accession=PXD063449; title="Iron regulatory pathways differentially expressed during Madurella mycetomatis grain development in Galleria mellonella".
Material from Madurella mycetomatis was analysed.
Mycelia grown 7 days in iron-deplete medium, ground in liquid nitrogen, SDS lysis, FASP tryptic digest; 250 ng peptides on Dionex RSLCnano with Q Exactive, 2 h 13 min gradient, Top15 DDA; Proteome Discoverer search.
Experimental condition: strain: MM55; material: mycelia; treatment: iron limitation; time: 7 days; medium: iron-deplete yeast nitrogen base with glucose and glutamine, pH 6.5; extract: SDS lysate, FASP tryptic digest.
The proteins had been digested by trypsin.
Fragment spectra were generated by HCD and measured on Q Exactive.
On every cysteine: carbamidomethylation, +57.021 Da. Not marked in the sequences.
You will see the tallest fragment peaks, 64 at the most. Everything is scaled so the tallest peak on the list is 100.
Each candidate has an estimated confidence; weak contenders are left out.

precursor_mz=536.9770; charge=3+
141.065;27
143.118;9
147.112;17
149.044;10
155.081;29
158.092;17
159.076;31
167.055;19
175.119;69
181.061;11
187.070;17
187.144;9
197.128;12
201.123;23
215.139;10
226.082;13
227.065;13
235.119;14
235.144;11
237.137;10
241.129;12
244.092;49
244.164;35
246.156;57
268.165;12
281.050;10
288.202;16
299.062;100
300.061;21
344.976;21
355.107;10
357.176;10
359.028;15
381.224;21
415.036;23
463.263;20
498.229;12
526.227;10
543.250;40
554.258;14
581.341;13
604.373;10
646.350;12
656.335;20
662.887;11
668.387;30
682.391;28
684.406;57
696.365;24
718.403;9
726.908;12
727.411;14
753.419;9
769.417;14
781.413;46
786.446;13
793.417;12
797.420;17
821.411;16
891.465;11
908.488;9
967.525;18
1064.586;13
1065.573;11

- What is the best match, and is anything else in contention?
  REGAELLRPVLEAR
Estimated confidence: confident

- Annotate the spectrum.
  175.119 y1, 684.406 y6, 246.156 y2, 543.250 b5, 682.391 b12 2+, 656.335 b6, 463.263 b8 2+, 158.092 y1-NH3, 769.417 b7, 727.411 y13 2+ isotope, 726.908 y13 2+, 526.227 b5-NH3, 908.488 b8-NH3, 718.403 y13-NH3 2+

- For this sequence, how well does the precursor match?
  That is an error of -1.0 ppm, since the calculated m/z is 536.9775.